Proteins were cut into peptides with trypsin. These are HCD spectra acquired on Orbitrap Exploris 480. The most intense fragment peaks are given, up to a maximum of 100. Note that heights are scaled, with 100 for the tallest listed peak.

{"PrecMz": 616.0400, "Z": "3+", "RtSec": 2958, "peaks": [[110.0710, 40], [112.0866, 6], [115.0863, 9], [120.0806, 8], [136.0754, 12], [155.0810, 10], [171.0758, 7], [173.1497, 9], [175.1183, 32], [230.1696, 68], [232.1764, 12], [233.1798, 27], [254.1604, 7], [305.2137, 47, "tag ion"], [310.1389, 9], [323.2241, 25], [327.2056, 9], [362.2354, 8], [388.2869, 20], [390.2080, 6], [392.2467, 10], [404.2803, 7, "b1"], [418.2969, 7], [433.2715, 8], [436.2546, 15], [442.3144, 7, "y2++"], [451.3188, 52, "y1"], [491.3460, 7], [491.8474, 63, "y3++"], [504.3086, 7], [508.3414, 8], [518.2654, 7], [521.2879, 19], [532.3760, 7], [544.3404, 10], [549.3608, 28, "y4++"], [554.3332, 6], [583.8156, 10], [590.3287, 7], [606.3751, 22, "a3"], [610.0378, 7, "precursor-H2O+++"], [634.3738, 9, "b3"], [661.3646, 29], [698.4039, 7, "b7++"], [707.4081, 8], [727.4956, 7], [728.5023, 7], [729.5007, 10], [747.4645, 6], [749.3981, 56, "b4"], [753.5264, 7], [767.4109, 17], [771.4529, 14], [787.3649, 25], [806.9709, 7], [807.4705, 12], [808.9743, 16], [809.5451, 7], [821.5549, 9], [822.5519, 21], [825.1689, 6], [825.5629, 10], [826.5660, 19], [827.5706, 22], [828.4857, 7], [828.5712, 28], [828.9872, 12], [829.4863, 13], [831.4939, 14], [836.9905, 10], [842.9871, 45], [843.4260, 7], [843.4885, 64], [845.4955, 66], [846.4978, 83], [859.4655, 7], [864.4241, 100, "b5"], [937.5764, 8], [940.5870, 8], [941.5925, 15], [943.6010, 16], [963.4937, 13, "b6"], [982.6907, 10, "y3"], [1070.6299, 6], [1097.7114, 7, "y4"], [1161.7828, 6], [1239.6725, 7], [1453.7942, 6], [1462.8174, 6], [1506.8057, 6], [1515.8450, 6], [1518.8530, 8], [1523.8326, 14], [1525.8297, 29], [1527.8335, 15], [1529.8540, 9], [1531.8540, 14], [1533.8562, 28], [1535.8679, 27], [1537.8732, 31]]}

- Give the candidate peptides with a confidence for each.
  (tmtpro)-VETDDVK(tmtpro)K(tmtpro) 99%